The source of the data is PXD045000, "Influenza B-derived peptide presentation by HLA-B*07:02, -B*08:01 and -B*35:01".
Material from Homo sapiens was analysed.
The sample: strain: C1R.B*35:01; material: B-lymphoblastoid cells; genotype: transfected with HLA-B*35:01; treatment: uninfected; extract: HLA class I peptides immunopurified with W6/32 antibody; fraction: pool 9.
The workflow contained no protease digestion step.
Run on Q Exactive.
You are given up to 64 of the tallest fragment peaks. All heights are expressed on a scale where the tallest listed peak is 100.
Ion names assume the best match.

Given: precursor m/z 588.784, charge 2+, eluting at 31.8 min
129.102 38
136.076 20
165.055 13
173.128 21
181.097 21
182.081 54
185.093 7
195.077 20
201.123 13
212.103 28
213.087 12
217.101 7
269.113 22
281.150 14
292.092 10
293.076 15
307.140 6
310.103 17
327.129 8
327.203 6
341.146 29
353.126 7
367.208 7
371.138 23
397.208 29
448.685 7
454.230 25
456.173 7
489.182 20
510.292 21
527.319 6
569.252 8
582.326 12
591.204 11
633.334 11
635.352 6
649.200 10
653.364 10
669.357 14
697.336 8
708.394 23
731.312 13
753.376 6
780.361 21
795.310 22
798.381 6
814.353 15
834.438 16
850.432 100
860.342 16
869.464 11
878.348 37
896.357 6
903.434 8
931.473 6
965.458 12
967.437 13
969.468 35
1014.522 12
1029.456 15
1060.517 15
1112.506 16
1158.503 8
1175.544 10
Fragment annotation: 850.432 is y7 | 182.081 is y1 | 341.146 is internal-PNE | 397.208 is y3 | 212.103 is b2 | 454.230 is internal-PNEI | 269.113 is y2 | 510.292 is y4 | 136.076 is Imm-Y | 195.077 is b2-NH3 | 310.103 is b3-NH3 | 669.357 is internal-PNEIKS | 582.326 is internal-PNEIK | 965.458 is y8 | 327.129 is b3 | 456.173 is internal-DPNE | 753.376 is y6
Candidate: NPDPNEIKSY
P(correct): 99%
PTMs: none; Chemical formula: C51H77N13O19; Monoisotopic mass: 1175.5459 Da; Share of listed intensity explained: 40%; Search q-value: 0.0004; Source protein: Isopentenyl-diphosphate Delta-isomerase 1 (IDI1, Q13907); Residues: 162-171; Residues the ladder does not order: N1-P2, N5-E6